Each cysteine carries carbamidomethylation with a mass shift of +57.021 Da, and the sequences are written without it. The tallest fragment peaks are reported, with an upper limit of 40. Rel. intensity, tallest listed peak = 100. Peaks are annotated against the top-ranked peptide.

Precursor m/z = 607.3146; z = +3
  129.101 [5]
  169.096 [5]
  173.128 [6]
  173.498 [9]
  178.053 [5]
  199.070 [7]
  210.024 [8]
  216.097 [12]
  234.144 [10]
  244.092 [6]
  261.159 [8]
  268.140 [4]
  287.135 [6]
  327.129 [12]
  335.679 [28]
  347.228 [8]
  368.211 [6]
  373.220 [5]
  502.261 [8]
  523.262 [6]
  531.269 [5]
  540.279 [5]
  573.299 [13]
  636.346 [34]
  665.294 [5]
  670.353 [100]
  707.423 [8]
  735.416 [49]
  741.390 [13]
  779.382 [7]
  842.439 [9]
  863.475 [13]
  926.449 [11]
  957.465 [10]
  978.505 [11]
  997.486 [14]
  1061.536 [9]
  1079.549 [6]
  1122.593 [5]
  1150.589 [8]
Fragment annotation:
- y3, 373.220
- y4, 502.261
- y5, 573.299
- y6, 670.353
- y6++, 335.679
- y7, 741.390
- y8, 842.439
- y9, 957.465
- b2, 268.140
- b5, 523.262
- b6, 636.346
- b7, 735.416
- b7++, 368.211
- b8, 863.475
- b9, 978.505
- b10, 1079.549
- b10++, 540.279
- b11, 1150.589
- b10-H2O, 1061.536
- b10-H2O++, 531.269
- a7, 707.423
- a11, 1122.593
- int PA, 169.096
- int QD-CO, 216.097
- int QD, 244.092
Best candidate: (pyro)-QRPASLVQDTAPAETPR
Assignment confidence: 99%
Theoretical neutral mass: 1818.9224 Da
Error: -0.2 ppm
Explained intensity: 76%
Protein match: Heme oxygenase 1 (Hmox1, P14901)
Residues: 238-254
Precursor neutral mass: 1818.922 Da
Stretches of unproven order: Q1-R2, P3-S5, T15-R17

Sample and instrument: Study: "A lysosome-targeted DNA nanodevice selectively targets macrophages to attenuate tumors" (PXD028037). Sample from Mus musculus. The peptides result from digestion with trypsin. How were the spectra acquired? On Orbitrap Fusion Lumos, using HCD.